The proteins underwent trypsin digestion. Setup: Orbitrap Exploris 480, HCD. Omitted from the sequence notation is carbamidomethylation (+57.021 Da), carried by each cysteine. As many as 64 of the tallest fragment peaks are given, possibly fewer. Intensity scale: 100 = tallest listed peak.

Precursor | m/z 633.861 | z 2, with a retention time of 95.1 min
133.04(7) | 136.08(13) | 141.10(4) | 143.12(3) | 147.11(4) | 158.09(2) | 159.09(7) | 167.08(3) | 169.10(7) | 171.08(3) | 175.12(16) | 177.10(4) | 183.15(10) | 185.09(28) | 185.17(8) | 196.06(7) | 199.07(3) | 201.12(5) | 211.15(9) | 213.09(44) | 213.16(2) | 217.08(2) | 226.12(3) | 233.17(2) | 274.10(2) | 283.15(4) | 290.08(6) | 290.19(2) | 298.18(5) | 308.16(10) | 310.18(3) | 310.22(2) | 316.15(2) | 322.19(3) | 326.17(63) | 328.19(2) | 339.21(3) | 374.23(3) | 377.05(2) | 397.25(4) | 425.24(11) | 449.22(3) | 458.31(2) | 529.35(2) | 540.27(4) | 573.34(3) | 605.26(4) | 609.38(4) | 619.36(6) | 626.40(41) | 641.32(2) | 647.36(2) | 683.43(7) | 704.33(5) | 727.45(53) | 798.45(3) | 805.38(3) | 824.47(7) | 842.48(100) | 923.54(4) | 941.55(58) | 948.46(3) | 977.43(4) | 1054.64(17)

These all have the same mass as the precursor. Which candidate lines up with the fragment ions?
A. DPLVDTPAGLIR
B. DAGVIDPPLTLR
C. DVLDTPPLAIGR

The answer is A, DPLVDTPAGLIR.

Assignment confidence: confident
Explained peaks:
m/z 175.12: y(1)
m/z 458.31: y(4)
m/z 529.35: y(5)
m/z 626.40: y(6)
m/z 727.45: y(7)
m/z 842.48: y(8)
m/z 941.55: y(9)
m/z 1054.64: y(10)
m/z 213.09: b(2)
m/z 326.17: b(3)
m/z 425.24: b(4)
m/z 540.27: b(5)
m/z 641.32: b(6)
m/z 158.09: y(1)-NH3
m/z 609.38: y(6)-NH3
m/z 824.47: y(8)-H2O
m/z 923.54: y(9)-H2O
m/z 308.16: b(3)-H2O
m/z 185.09: a(2)
m/z 298.18: a(3)
m/z 397.25: a(4)
m/z 141.10: int. PA-CO
m/z 169.10: int. PA
m/z 183.15: int. PL-CO
m/z 185.17: int. LV-CO
m/z 199.07: int. DT-H2O
m/z 211.15: int. PL
m/z 213.16: int. LV
m/z 217.08: int. DT
m/z 226.12: int. PAG
m/z 310.22: int. PLV
m/z 316.15: int. VDT
m/z 328.19: int. LVD
m/z 339.21: int. PAGL